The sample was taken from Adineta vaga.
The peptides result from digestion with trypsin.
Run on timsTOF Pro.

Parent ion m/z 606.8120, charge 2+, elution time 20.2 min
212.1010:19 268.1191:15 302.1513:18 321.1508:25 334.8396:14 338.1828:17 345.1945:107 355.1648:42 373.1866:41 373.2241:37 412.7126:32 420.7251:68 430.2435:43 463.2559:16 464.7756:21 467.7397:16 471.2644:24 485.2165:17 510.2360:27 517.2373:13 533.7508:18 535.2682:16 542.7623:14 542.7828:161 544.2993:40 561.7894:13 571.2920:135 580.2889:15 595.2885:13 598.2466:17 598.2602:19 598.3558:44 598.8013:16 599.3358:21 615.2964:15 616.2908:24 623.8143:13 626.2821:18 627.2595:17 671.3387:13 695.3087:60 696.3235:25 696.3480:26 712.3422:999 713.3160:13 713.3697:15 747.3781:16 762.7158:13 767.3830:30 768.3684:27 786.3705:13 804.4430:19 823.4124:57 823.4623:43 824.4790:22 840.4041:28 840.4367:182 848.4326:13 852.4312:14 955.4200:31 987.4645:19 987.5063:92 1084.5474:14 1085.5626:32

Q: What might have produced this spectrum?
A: AGPFKPNYYR 0.99

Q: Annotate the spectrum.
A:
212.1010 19 internal-PN
268.1191 15 ?
302.1513 18 internal-GPF
321.1508 25 ?
334.8396 14 ?
338.1828 17 y2
345.1945 107 a4
355.1648 42 ?
373.1866 41 b4
373.2241 37 internal-PFK
412.7126 32 ?
420.7251 68 y6^2
430.2435 43 internal-GPFK
463.2559 16 ?
464.7756 21 ?
467.7397 16 ?
471.2644 24 ?
485.2165 17 ?
510.2360 27 ?
517.2373 13 ?
533.7508 18 ?
535.2682 16 ?
542.7623 14 ?
542.7828 161 y8^2
544.2993 40 ?
561.7894 13 ?
571.2920 135 y9^2
580.2889 15 ?
595.2885 13 ?
598.2466 17 ?
598.2602 19 y4-17
598.3558 44 ?
598.8013 16 ?
599.3358 21 ?
615.2964 15 ?
616.2908 24 ?
623.8143 13 ?
626.2821 18 ?
627.2595 17 ?
671.3387 13 ?
695.3087 60 y5-17
696.3235 25 ?
696.3480 26 ?
712.3422 999 y5
713.3160 13 ?
713.3697 15 ?
747.3781 16 internal-PFKPNY
762.7158 13 ?
767.3830 30 ?
768.3684 27 ?
786.3705 13 ?
804.4430 19 ?
823.4124 57 y6-17
823.4623 43 ?
824.4790 22 ?
840.4041 28 ?
840.4367 182 y6
848.4326 13 ?
852.4312 14 ?
955.4200 31 ?
987.4645 19 ?
987.5063 92 y7
1084.5474 14 ?
1085.5626 32 ?